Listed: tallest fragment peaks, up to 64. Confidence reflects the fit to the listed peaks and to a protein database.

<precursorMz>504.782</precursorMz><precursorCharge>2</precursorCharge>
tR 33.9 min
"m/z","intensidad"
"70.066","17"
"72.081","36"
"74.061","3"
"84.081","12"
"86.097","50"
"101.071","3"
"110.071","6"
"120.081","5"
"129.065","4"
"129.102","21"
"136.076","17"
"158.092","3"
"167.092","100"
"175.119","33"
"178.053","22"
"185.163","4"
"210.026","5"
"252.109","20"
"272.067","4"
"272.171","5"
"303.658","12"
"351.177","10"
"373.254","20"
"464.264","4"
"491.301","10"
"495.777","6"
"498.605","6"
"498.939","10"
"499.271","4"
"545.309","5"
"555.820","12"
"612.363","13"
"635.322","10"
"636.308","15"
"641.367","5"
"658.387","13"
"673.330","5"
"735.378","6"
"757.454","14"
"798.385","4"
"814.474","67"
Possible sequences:
  H[+57.0215]GVIGDVVR (confidence 70%)
  [+57.0215]-HGVIGDVVR (confidence 20%)
Positional isomers that this scan does not fully resolve.
Protein: Protein translocase subunit SecA (secA, A0AAW3N8D1); Residues: 691-699
Peak identities (best match): immonium V at 72.08, immonium L/I at 86.10, immonium H at 110.07, y(1)-NH3+ at 158.09, a(1)+ at 167.09, y(1)+ at 175.12, b(2)+ at 252.11, b(3)+ at 351.18, y(3)+ at 373.25, b(4)+ at 464.26, prec-H2O++ at 495.78, y(5)+ at 545.31, b(6)+ at 636.31, y(6)+ at 658.39, b(7)+ at 735.38, y(7)+ at 757.45, y(8)+ at 814.47

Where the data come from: Organism(s): Burkholderia sp. H5.7(2011). Experimental condition: strain: SRS-46; genome: SAMN08567954; material: cells; treatment: uranyl nitrate; dose: 1000 µM uranium; time: 1 day; medium: 4 M medium with 0.04% yeast extract. Proteins were digested with trypsin. Tandem mass spectra were obtained on Q Exactive.